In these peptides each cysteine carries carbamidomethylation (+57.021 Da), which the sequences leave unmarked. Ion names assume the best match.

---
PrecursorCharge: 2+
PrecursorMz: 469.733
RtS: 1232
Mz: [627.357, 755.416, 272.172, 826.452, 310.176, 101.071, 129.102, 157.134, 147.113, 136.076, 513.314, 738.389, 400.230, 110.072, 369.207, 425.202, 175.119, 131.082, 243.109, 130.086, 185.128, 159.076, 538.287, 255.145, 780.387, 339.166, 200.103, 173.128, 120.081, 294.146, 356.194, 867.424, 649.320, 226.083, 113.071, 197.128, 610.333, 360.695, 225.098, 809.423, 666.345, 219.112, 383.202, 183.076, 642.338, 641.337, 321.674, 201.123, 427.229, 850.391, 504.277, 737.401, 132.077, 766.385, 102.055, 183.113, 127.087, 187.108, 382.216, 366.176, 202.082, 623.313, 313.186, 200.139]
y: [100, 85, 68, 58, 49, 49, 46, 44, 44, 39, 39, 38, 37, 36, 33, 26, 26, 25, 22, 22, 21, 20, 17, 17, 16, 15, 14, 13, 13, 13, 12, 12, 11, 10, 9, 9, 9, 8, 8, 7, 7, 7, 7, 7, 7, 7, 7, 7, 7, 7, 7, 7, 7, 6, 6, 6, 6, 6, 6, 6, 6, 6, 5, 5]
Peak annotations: 147.113 -> y1 | 310.176 -> y2 | 425.202 -> y3 | 538.287 -> y4 | 666.345 -> y5 | 780.387 -> y6 | 867.424 -> y7 | 159.076 -> b2 | 129.102 -> y1-18 | 130.086 -> y1-17 | 649.320 -> y5-17 | 850.391 -> y7-17 | 131.082 -> a2 | 356.194 -> internal NQL | 101.071 -> immonium Q | 136.076 -> immonium Y
Suggested sequence: ASNQLDYK (confidence 0.99)
Modifications: none
Molecular formula: C40H63N11O15
Explained intensity: 31%
Bonds covered: 7 of 7
Precursor neutral mass: 937.451 Da

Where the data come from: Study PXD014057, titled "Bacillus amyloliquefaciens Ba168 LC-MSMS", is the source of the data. This one is from Bacillus amyloliquefaciens. Culture supernatant proteins precipitated with ammonium sulfate, FASP digestion with trypsin, C18 desalting; nanoLC-MS/MS on C18 (60 min gradient) with Q Exactive, positive mode, data-dependent top10 HCD. Sample details: strain: Ba168 (CGMCC 6462); material: culture supernatant proteins; medium: inorganic nitrogen medium (glucose, ammonium sulfate); time: 72 h; extract: ammonium sulfate precipitate, tryptic digest. The digestion used trypsin. Mass spectrometer used: Q Exactive.